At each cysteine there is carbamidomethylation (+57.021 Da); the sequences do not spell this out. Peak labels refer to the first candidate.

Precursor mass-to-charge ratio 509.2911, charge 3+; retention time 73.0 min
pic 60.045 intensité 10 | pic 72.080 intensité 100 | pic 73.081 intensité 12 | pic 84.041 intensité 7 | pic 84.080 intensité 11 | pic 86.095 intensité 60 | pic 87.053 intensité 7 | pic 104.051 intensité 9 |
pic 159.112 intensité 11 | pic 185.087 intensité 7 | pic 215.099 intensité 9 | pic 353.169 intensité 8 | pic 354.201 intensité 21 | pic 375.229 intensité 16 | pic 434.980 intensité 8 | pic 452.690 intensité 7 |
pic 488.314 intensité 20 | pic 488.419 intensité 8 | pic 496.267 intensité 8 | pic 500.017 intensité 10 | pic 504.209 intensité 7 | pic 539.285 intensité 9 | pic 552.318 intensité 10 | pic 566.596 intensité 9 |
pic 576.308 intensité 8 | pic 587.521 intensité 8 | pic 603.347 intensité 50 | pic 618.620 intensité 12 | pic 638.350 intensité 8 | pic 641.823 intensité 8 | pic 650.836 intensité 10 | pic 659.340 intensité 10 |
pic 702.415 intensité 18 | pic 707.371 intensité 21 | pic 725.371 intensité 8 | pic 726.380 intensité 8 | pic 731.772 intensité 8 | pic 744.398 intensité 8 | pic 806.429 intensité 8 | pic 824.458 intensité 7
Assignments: 60.05 immonium S, 72.08 immonium V, 86.10 immonium L/I, 375.23 y3, 488.31 y4, 539.29 b5, 603.35 y5, 638.35 b6, 702.42 y6, 707.37 b7-H2O, 725.37 b7, 806.43 b8-H2O, 824.46 b8
Possible sequences:
- (+27.99)-VPTVNVSVVDLTVR (moderate)
- VPT(+27.99)VNVSVVDLTVR (very weak)
The peaks do not settle the modification site.

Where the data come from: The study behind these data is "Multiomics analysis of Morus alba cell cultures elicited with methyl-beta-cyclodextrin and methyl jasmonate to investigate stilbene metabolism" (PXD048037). The sample is from Morus alba. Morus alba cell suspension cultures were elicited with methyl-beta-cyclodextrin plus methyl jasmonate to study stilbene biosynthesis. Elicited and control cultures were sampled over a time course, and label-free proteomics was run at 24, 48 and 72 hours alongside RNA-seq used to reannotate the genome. The sample: material: suspension culture cells; extract: total protein, phenol extraction, tryptic digest. Digestion protease: trypsin. MS instrument: 6550 iFunnel Q-TOF LC/MS | fragmentation: CID.